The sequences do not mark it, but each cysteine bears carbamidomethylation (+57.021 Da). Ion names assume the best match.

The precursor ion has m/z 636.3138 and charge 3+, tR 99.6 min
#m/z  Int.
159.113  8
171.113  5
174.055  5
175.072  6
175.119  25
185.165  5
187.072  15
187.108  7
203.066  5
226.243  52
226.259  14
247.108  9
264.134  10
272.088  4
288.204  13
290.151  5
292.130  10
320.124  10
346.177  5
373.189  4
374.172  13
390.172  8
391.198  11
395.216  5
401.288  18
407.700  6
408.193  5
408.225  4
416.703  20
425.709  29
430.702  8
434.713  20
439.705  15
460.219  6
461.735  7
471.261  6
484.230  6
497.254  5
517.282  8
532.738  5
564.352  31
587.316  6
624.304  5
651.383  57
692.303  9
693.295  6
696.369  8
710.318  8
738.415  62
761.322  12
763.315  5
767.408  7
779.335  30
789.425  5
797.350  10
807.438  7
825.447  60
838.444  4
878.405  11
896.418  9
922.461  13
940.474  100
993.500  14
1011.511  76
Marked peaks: 175.119 y1 +R, 288.204 y2 +I, 401.288 y3 +L, 564.352 y4 +Y, 651.383 y5 +S, 738.415 y6 +S, 825.447 y7 +S, 940.474 y8 +D, 1011.511 y9 +A, 292.130 b2 +QY, 391.198 b3 +V, 710.318 b5 +W(kyn)E, 797.350 b6 +S, 896.418 b7 +V, 807.438 y7-H2O, 922.461 y8-H2O, 461.735 y8-H2O^2, 993.500 y9-H2O, 497.254 y9-H2O^2, 373.189 b3-H2O, 374.172 b3-NH3, 692.303 b5-H2O, 693.295 b5-NH3, 779.335 b6-H2O, 878.405 b7-H2O, 264.134 a2, 159.113 int(SV-CO), 171.113 int(VA), 175.072 int(SS), 187.072 int(AD), 187.108 int(SV), 203.066 int(DS), 290.151 int(VW(kyn)), 320.124 int(W(kyn)E)
Proposed peptides:
  QYVW(kyn)ESVADSSSYLIR (prob. 90%)
Mass error: +4.6 ppm
Explained intensity: 70%
Cleavages seen: 13 of 15

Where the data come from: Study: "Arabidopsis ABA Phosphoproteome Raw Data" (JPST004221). Sample origin: Arabidopsis thaliana. Sample details: strain: Col-0; genotype: wild type; material: shoot; treatment: abscisic acid (ABA); dose: 50 µM; time: 90 min; extract: phosphopeptide enrichment (HAMMOC). Digestion of the proteins employed trypsin. Mass spectrometer: Q Exactive. Fragmentation method: HCD.